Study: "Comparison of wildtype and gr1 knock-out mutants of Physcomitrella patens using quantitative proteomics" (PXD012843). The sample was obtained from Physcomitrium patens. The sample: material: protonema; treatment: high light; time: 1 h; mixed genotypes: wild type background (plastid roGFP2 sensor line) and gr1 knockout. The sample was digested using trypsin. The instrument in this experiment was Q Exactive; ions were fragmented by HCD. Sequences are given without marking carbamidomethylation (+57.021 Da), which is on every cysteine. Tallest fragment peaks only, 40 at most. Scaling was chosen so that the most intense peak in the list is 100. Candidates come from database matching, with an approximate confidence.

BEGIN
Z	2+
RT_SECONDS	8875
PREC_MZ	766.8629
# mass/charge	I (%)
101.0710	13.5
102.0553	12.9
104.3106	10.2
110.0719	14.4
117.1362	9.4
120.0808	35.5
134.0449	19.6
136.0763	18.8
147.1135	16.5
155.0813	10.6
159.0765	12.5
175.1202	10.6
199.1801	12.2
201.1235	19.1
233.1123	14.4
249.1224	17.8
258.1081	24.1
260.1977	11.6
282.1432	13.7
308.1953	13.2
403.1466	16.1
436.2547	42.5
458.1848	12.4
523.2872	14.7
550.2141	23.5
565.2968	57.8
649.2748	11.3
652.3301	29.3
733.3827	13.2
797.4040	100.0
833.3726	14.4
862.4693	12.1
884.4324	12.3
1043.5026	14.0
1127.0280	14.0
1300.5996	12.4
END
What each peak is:
y1 134.0449
y2 233.1123
y7 797.4040
y8 884.4324
b2 249.1224
b5 550.2141
b6 649.2748
b8 833.3726
b10 1043.5026
b12 1300.5996
int. SPP 282.1432
int. PPL 308.1953
int. TDAD 403.1466
int. PPLQ 436.2547
int. PPLQE 565.2968
immonium Q 101.0710
immonium E 102.0553
immonium F 120.0808
Interpretation: FTDADVSPPLQEVD
P(correct): 99%
Calculated mass: 1531.7042 Da | Share of listed intensity explained: 63% | Backbone bonds with an ion: 8 of 13 | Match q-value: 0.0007 | Precursor neutral mass: 1531.711 Da | Order not fixed by the main ion series: F1-T2, D3-D5, P9-L10, Q11-E12